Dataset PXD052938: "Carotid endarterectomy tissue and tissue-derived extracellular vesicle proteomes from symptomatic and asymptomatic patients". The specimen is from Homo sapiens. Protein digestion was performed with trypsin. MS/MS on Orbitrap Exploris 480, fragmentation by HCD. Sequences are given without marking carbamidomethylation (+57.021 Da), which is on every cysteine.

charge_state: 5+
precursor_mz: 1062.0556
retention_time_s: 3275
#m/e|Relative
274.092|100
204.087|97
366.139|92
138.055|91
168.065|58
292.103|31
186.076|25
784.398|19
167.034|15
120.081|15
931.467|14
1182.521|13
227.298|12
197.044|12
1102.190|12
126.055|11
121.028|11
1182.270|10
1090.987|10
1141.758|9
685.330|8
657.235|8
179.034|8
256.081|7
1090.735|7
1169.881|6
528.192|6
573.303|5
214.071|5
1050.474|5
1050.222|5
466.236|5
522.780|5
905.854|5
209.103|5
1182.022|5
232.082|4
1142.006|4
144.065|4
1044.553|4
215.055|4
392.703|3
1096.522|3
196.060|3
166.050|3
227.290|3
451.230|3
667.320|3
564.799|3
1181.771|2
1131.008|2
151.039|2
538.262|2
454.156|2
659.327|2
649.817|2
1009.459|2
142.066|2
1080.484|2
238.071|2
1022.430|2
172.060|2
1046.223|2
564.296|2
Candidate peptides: {"HAELSFVFLTDGVTGN[+2204.7724]DSLHESAHSM[+15.9949]RK": "90%"}
Formula: C217H341N45O106S
Monoisotopic mass: 5305.2397 Da
Precursor mass error: +0.4 ppm
Intensity explained: 76%
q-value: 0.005
Order not shown by the fragments: H1-A2, E3-L4, D11-G12, V13-D17, S18-K28
Peak assignments: 274.092: oxonium NeuAc-H2O, 204.087: oxonium HexNAc, 366.139: oxonium HexHexNAc, 138.055: oxonium HexNAc fragment, 168.065: oxonium HexNAc-2H2O, 292.103: oxonium NeuAc, 186.076: oxonium HexNAc-H2O, 784.398: b7, 120.081: imm(F), 931.467: b8, 1102.190: Y1+++, 685.330: b6, 657.235: oxonium HexHexNAcNeuAc, 1169.881: Y2+++, 528.192: oxonium Hex2HexNAc, 573.303: b10++, 466.236: b8++, 522.780: b9++, 209.103: b2, 144.065: oxonium HexNAc fragment, 1044.553: b9, 392.703: b7++, 451.230: b4, 667.320: b6-H2O, 538.262: b5, 659.327: b12++, 649.817: y11++, 564.296: b10-H2O++